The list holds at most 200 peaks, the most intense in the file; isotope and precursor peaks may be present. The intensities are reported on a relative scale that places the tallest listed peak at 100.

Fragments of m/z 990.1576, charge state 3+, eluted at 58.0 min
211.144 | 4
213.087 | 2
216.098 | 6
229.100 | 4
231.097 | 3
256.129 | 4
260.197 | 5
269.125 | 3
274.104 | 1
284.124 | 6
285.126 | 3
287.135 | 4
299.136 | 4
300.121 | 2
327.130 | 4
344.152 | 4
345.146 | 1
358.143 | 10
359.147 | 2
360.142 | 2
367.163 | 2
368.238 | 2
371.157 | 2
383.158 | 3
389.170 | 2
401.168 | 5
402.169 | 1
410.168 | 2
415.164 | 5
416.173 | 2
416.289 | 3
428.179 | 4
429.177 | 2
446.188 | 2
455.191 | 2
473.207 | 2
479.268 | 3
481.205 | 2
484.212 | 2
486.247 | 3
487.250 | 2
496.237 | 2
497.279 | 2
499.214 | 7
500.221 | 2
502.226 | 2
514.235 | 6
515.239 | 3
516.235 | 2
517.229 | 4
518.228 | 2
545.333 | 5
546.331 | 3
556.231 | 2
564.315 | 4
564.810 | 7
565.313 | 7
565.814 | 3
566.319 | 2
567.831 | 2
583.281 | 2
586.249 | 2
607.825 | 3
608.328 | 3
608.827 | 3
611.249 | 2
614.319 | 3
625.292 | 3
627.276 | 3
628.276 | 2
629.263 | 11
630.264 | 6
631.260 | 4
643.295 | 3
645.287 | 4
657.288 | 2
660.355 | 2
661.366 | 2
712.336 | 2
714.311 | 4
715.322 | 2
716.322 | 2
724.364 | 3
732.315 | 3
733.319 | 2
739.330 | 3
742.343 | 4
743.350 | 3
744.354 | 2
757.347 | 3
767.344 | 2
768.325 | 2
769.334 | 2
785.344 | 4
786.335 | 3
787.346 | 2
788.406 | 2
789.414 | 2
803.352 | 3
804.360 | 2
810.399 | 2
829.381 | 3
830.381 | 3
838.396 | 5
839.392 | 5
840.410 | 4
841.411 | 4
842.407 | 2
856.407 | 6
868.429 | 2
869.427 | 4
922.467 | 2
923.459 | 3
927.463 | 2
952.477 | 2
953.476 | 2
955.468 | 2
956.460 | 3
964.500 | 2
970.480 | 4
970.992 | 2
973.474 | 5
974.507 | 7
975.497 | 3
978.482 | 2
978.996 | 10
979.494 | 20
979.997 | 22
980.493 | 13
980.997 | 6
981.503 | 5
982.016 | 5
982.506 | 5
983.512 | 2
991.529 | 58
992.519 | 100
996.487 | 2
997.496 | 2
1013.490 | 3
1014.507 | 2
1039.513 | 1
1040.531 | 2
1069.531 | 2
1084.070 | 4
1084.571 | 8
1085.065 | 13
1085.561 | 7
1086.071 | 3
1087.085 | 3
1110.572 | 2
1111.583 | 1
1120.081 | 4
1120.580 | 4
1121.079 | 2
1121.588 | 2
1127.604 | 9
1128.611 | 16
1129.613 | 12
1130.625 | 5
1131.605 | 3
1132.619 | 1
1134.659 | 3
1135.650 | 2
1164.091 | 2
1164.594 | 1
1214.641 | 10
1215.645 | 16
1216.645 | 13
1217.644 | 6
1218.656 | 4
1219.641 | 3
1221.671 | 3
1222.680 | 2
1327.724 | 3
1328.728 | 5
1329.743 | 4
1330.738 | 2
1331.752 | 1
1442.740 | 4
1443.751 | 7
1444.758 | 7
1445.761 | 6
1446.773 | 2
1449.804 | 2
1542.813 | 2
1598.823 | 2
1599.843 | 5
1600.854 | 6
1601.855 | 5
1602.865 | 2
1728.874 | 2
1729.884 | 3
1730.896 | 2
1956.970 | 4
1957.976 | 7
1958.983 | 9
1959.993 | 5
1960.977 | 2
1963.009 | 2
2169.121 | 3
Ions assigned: y2 +LK (260.197) | y4 +GV (416.289) | y5 +E (545.333) | y6 +D (660.355) | y7 +Q (788.406) | y9 +PK(gg) (1127.604) | y9 2+ (564.315) | y10 +S (1214.641) | y10 2+ (607.825) | y11 +I (1327.724) | y12 +D (1442.740) | y14 +GV (1598.823) | y17 2+ +PME (978.482) | b4 (389.170) | b5 +G (446.188) | b6 +A (517.229) | b7 +Q (645.287) | b8 +S (732.315) | b9 +A (803.352) | b11 +PL (1013.490) | y9-NH3 (1110.572) | b3-H2O (284.124) | b4-H2O (371.157) | b5-H2O (428.179) | b6-H2O (499.214) | b7-H2O (627.276) | b8-H2O (714.311) | b9-H2O (785.344) | b9-NH3 (786.335) | b3-H2O M+1 (285.126) | b6-H2O M+1 (500.221) | b6 M+1 (518.228) | y10 2+ M+1 (608.328) | y10 2+ M+2 (608.827) | b7-H2O M+1 (628.276) | b8 M+1 (733.319) | b9 M+1 (804.360) | y9-NH3 M+1 (1111.583) | y12 M+1 (1443.751) | y12 M+2 (1444.758) | y12 M+3 (1445.761)
Leading candidate: ATESGAQSAPLPMEGVDISPK(gg)QDEGVLK (confidence 99%)
Mods: a diglycine remnant of ubiquitin on K21; Formula: C125H206N34O47S; Theoretical neutral mass: 2967.4495 Da; Precursor mass error: +0.5 ppm; Explained intensity: 17%; Cleavages seen: 17 of 27; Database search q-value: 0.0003; From protein: Peptidyl-prolyl cis-trans isomerase FKBP4 (FKBP4, Q02790); Taxon: Homo sapiens

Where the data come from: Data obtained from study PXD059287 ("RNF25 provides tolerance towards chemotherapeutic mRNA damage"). The sample was taken from Homo sapiens. Recorded for this sample: strain: HAP1; material: cells; dose: 5 µM; time: 4 hours; extract: diGly (ubiquitin remnant) peptide enrichment. Proteins were subjected to digestion with trypsin. How were the spectra acquired? On Q Exactive Plus, using HCD.